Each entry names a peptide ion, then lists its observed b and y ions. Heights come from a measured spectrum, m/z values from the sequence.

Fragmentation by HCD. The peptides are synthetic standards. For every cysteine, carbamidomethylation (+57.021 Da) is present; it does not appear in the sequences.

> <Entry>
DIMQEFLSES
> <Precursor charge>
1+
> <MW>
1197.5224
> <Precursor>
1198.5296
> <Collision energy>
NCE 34
│ M/Z │ Rel. Int. │ annotation │
│ 877.412 │ 8 │ b7+ │
│ 764.328 │ 34 │ b6+ │
│ 617.260 │ 100 │ b5+ │
│ 488.217 │ 35 │ b4+ │
│ 435.209 │ 4 │ y4+ │
│ 360.159 │ 40 │ b3+ │
│ 322.124 │ 7 │ y3+ │
│ 229.118 │ 54 │ b2+ │

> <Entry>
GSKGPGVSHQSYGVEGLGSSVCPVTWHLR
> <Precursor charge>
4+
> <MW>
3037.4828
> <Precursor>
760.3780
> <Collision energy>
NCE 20
│ M/Z │ Rel. Int. │ annotation │
│ 1167.609 │ 10 │ y9+ │
│ 1068.541 │ 44 │ y8+ │
│ 1065.997 │ 27 │ b22++ │
│ 1052.518 │ 15 │ y19++ │
│ 985.982 │ 60 │ b21++ │
│ 936.448 │ 47 │ b20++ │
│ 922.785 │ 20 │ y26+++ │
│ 908.510 │ 100 │ y7+ │
│ 871.427 │ 15 │ y24+++ │
│ 849.425 │ 37 │ y15++ │
│ 849.416 │ 37 │ b18++ │
│ 820.905 │ 38 │ b17++ │
│ 819.397 │ 7 │ y22+++ │
│ 784.904 │ 18 │ y14++ │
│ 764.363 │ 26 │ b16++ │
│ 743.352 │ 23 │ b23+++ │
│ 735.852 │ 22 │ b15++ │
│ 712.389 │ 26 │ y5+ │
│ 699.851 │ 20 │ y12++ │
│ 673.004 │ 8 │ y18+++ │
│ 671.340 │ 40 │ y11++ │
│ 671.331 │ 40 │ b14++ │
│ 627.824 │ 7 │ y10++ │
│ 611.341 │ 11 │ y4+ │
│ 593.286 │ 11 │ b12++ │
│ 584.308 │ 11 │ y9++ │
│ 566.619 │ 10 │ y15+++ │
│ 566.613 │ 10 │ b18+++ │
│ 534.774 │ 49 │ y8++ │
│ 511.754 │ 7 │ b11++ │
│ 468.238 │ 13 │ b10++ │
│ 454.759 │ 32 │ y7++ │
│ 288.203 │ 8 │ y2+ │
│ 175.119 │ 13 │ y1+ │

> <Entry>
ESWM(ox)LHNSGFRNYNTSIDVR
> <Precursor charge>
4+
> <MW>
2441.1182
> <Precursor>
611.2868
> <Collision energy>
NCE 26
│ M/Z │ Rel. Int. │ annotation │
│ 821.900 │ 17 │ y14++ │
│ 819.860 │ 2 │ b13++ │
│ 771.699 │ 11 │ y19+++ │
│ 764.879 │ 10 │ y13++ │
│ 742.688 │ 31 │ y18+++ │
│ 721.363 │ 20 │ y12++ │
│ 692.852 │ 3 │ y11++ │
│ 690.378 │ 17 │ y6+ │
│ 680.662 │ 37 │ y17+++ │
│ 631.650 │ 28 │ y16+++ │
│ 593.956 │ 15 │ y15+++ │
│ 589.330 │ 45 │ y5+ │
│ 502.298 │ 43 │ y4+ │
│ 403.161 │ 2 │ b3+ │
│ 389.214 │ 52 │ y3+ │
│ 345.693 │ 2 │ y6++ │
│ 295.169 │ 2 │ y5++ │
│ 274.187 │ 100 │ y2+ │
│ 251.653 │ 3 │ y4++ │
│ 217.082 │ 3 │ b2+ │
│ 175.119 │ 3 │ y1+ │

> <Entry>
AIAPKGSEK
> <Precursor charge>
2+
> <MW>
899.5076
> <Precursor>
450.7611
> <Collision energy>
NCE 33
│ M/Z │ Rel. Int. │ annotation │
│ 829.478 │ 7 │ y8+ │
│ 716.394 │ 97 │ y7+ │
│ 645.357 │ 100 │ y6+ │
│ 548.304 │ 23 │ y5+ │
│ 420.209 │ 40 │ y4+ │
│ 415.243 │ 9 │ y8++ │
│ 363.187 │ 6 │ y3+ │
│ 358.701 │ 34 │ y7++ │
│ 323.182 │ 43 │ y6++ │
│ 276.155 │ 41 │ y2+ │
│ 256.166 │ 9 │ b3+ │
│ 185.128 │ 92 │ b2+ │
│ 147.113 │ 67 │ y1+ │

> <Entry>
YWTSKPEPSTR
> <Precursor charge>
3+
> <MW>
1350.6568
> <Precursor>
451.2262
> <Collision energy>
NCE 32
│ M/Z │ Rel. Int. │ annotation │
│ 814.442 │ 6 │ y7+ │
│ 686.347 │ 100 │ y6+ │
│ 594.804 │ 21 │ y10++ │
│ 589.294 │ 4 │ y5+ │
│ 501.764 │ 40 │ y9++ │
│ 460.251 │ 36 │ y4+ │
│ 451.241 │ 96 │ y8++ │
│ 407.725 │ 14 │ y7++ │
│ 363.199 │ 3 │ y3+ │
│ 350.150 │ 9 │ b2+ │
│ 343.677 │ 7 │ y6++ │
│ 175.119 │ 11 │ y1+ │

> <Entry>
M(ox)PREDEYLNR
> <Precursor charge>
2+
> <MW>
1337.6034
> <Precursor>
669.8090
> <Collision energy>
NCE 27
│ M/Z │ Rel. Int. │ annotation │
│ 1164.499 │ 36 │ b9+ │
│ 1050.456 │ 25 │ b8+ │
│ 938.421 │ 20 │ y7+ │
│ 937.372 │ 22 │ b7+ │
│ 809.379 │ 15 │ y6+ │
│ 774.309 │ 44 │ b6+ │
│ 694.352 │ 100 │ y5+ │
│ 645.266 │ 91 │ b5+ │
│ 596.291 │ 12 │ y9++ │
│ 565.309 │ 47 │ y4+ │
│ 547.765 │ 29 │ y8++ │
│ 525.732 │ 5 │ b8++ │
│ 402.246 │ 7 │ y3+ │
│ 289.162 │ 11 │ y2+ │
│ 245.095 │ 4 │ b2+ │
│ 175.119 │ 48 │ y1+ │

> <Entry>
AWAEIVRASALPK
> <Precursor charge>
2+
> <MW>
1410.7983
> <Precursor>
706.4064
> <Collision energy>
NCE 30
│ M/Z │ Rel. Int. │ annotation │
│ 1168.647 │ 66 │ b11+ │
│ 1154.689 │ 13 │ y11+ │
│ 1083.652 │ 6 │ y10+ │
│ 1055.563 │ 16 │ b10+ │
│ 984.526 │ 3 │ b9+ │
│ 954.609 │ 5 │ y9+ │
│ 897.494 │ 1 │ b8+ │
│ 841.525 │ 6 │ y8+ │
│ 826.457 │ 2 │ b7+ │
│ 742.457 │ 2 │ y7+ │
│ 670.888 │ 5 │ y12++ │
│ 670.356 │ 1 │ b6+ │
│ 586.356 │ 1 │ y6+ │
│ 577.848 │ 6 │ y11++ │
│ 571.287 │ 2 │ b5+ │
│ 542.330 │ 1 │ y10++ │
│ 528.285 │ 1 │ b10++ │
│ 515.319 │ 1 │ y5+ │
│ 492.767 │ 1 │ b9++ │
│ 477.808 │ 1 │ y9++ │
│ 458.203 │ 5 │ b4+ │
│ 449.251 │ 1 │ b8++ │
│ 428.287 │ 1 │ y4+ │
│ 413.732 │ 1 │ b7++ │
│ 357.250 │ 5 │ y3+ │
│ 329.161 │ 4 │ b3+ │
│ 258.124 │ 17 │ b2+ │
│ 244.166 │ 100 │ y2+ │
│ 147.113 │ 9 │ y1+ │

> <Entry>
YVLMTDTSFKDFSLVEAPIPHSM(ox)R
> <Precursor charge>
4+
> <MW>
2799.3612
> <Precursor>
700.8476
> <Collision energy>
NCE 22
│ M/Z │ Rel. Int. │ annotation │
│ 853.435 │ 13 │ y7+ │
│ 846.750 │ 100 │ y22+++ │
│ 809.056 │ 23 │ y21+++ │
│ 807.901 │ 6 │ y14++ │
│ 765.376 │ 19 │ y20+++ │
│ 731.693 │ 4 │ y19+++ │
│ 693.351 │ 7 │ y18+++ │
│ 676.853 │ 5 │ y12++ │
│ 643.298 │ 12 │ y5+ │
│ 633.337 │ 5 │ y11++ │
│ 630.657 │ 2 │ y16+++ │
│ 608.311 │ 2 │ b5+ │
│ 576.795 │ 8 │ y10++ │
│ 527.261 │ 9 │ y9++ │
│ 507.264 │ 4 │ b4+ │
│ 462.740 │ 9 │ y8++ │
│ 427.221 │ 10 │ y7++ │
│ 376.223 │ 11 │ b3+ │
│ 322.154 │ 6 │ y2+ │
│ 322.153 │ 6 │ y5++ │
│ 263.139 │ 39 │ b2+ │

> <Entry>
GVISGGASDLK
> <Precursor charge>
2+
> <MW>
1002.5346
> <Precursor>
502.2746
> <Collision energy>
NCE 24
│ M/Z │ Rel. Int. │ annotation │
│ 847.452 │ 37 │ y9+ │
│ 744.352 │ 2 │ b9+ │
│ 734.368 │ 100 │ y8+ │
│ 647.336 │ 45 │ y7+ │
│ 590.314 │ 10 │ y6+ │
│ 533.293 │ 2 │ y5+ │
│ 473.764 │ 19 │ y10++ │
│ 462.256 │ 2 │ y4+ │
│ 424.230 │ 38 │ y9++ │
│ 414.235 │ 1 │ b5+ │
│ 367.688 │ 1 │ y8++ │
│ 357.213 │ 10 │ b4+ │
│ 270.181 │ 19 │ b3+ │
│ 260.197 │ 5 │ y2+ │
│ 157.097 │ 13 │ b2+ │
│ 147.113 │ 2 │ y1+ │

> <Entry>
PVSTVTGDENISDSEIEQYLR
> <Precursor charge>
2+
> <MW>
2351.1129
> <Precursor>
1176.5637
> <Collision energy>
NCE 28
│ M/Z │ Rel. Int. │ annotation │
│ 1967.919 │ 8 │ y17+ │
│ 1868.851 │ 35 │ y16+ │
│ 1767.803 │ 35 │ y15+ │
│ 1710.782 │ 9 │ y14+ │
│ 1644.760 │ 5 │ b16+ │
│ 1595.755 │ 20 │ y13+ │
│ 1466.712 │ 26 │ y12+ │
│ 1352.669 │ 23 │ y11+ │
│ 1315.601 │ 10 │ b13+ │
│ 1239.585 │ 100 │ y10+ │
│ 1152.553 │ 24 │ y9+ │
│ 1113.542 │ 23 │ b11+ │
│ 1078.503 │ 9 │ y19++ │
│ 1037.526 │ 40 │ y8+ │
│ 1034.987 │ 4 │ y18++ │
│ 1000.458 │ 12 │ b10+ │
│ 984.463 │ 6 │ y17++ │
│ 950.494 │ 11 │ y7+ │
│ 934.929 │ 8 │ y16++ │
│ 886.415 │ 11 │ b9+ │
│ 821.452 │ 20 │ y6+ │
│ 757.373 │ 25 │ b8+ │
│ 708.367 │ 34 │ y5+ │
│ 642.346 │ 4 │ b7+ │
│ 585.324 │ 23 │ b6+ │
│ 579.325 │ 26 │ y4+ │
│ 484.277 │ 33 │ b5+ │
│ 451.266 │ 28 │ y3+ │
│ 385.208 │ 34 │ b4+ │
│ 288.203 │ 15 │ y2+ │
│ 284.160 │ 32 │ b3+ │
│ 197.128 │ 23 │ b2+ │
│ 175.119 │ 20 │ y1+ │

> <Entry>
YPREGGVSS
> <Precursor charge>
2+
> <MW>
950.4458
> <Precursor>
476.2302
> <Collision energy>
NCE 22
│ M/Z │ Rel. Int. │ annotation │
│ 846.410 │ 21 │ b8+ │
│ 788.390 │ 12 │ y8+ │
│ 759.378 │ 100 │ b7+ │
│ 691.337 │ 5 │ y7+ │
│ 660.310 │ 6 │ b6+ │
│ 603.289 │ 1 │ b5+ │
│ 546.267 │ 2 │ b4+ │
│ 535.236 │ 1 │ y6+ │
│ 423.709 │ 47 │ b8++ │
│ 417.224 │ 2 │ b3+ │
│ 406.193 │ 1 │ y5+ │
│ 394.698 │ 11 │ y8++ │
│ 380.193 │ 10 │ b7++ │
│ 349.172 │ 1 │ y4+ │
│ 330.659 │ 1 │ b6++ │
│ 292.150 │ 1 │ y3+ │
│ 261.123 │ 2 │ b2+ │
│ 193.082 │ 65 │ y2+ │
│ 106.050 │ 13 │ y1+ │